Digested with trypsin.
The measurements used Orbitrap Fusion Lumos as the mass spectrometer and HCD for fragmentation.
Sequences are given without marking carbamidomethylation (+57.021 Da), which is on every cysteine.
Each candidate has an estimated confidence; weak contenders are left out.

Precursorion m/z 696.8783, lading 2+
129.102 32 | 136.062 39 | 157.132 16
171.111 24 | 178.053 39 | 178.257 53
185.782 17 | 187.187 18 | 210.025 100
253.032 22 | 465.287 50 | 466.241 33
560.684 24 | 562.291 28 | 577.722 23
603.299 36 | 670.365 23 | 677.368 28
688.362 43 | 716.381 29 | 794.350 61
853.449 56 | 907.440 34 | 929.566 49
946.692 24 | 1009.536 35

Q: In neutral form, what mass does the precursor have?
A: With 1.00728 as the proton mass, (m/z − 1.00728) × 2 = 1391.742 Da.

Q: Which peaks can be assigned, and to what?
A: 171.111 is b2, 466.241 is y3, 562.291 is y9(2+), 603.299 is y4, 677.368 is b7, 688.362 is precursor-NH3(2+), 716.381 is y5, 853.449 is y6, 1009.536 is y8

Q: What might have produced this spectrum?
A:
1) VAVNGVHLHYQR | confident